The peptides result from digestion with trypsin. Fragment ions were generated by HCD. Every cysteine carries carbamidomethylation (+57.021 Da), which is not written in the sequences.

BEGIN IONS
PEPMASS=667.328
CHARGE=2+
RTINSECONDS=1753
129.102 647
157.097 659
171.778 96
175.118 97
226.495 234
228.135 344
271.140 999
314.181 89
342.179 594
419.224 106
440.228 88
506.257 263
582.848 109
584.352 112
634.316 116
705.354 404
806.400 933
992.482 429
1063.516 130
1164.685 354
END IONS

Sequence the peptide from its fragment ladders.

The precursor appears at m/z 667.328 with charge 2+; its neutral mass is 1332.641 Da.

y series from the C-terminal end, starting value H2O + H+ (19.018):
y(n) 419.224: +400.206 = an open gap
y(n) 506.257: +87.033 = S
y(n) 634.316: +128.059 = Q
y(n) 705.354: +71.038 = A
y(n) 806.400: +101.046 = T
y(n) 992.482: +186.082 = W
y(n) 1063.516: +71.034 = A
Delta (MH+ - last y): 270.13 = possibly N + R (order not shown)

b series | from N-terminus | start H+ (1.007):
b(n) 157.097: +156.090 = possibly R, or G + V (order not shown)
b(n) 271.140: +114.043 = N
b(n) 342.179: +71.039 = A

Together the steps give <gap 156.090>NAWTAQS<gap 400.206>, with each open stretch written as its mass.

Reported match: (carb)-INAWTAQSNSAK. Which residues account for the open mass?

156.090: (carb)-I, 156.090 by calculation
400.206: NSAK, 400.207 by calculation
Whole peptide: calculated 1332.642 Da, measured 1332.641.

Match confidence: 90%
Interpreted peaks: 419.224 (y4); 506.257 (y5); 634.316 (y6); 705.354 (y7); 806.400 (y8); 992.482 (y9); 1063.516 (y10); 157.097 (b1); 271.140 (b2); 342.179 (b3); 129.102 (a1); 314.181 (a3)